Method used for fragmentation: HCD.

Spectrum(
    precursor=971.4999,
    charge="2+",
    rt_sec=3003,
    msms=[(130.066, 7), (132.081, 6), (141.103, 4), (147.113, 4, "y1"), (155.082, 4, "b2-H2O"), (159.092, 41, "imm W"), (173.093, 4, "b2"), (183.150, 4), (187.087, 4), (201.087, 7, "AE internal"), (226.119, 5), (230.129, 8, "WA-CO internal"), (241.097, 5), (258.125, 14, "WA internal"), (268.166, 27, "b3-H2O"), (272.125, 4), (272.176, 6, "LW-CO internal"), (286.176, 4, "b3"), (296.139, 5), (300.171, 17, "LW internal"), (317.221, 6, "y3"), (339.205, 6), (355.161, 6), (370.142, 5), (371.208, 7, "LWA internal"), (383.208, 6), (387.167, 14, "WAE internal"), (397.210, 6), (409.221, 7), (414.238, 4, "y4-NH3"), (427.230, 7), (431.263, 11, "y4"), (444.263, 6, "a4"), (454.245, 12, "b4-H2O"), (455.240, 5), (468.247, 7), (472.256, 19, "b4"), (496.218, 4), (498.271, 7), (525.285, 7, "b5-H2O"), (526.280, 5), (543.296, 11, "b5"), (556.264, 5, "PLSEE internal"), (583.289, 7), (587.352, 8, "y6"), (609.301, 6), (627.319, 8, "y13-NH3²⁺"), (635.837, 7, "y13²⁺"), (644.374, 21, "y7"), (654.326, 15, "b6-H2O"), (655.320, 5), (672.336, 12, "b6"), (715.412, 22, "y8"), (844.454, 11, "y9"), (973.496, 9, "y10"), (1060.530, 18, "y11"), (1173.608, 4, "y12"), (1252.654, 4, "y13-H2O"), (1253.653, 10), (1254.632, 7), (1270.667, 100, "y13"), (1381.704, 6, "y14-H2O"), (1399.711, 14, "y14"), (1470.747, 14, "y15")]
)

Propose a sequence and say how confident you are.
ATLWAEPLSEEAGGVNGLK
Reliability: 0.99

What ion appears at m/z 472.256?
Peak at m/z 472.256, assigned b4: the first 4 residues (ATLW), charge 1+.

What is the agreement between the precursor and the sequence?
Error +0.5 ppm vs. calculated m/z 971.4995.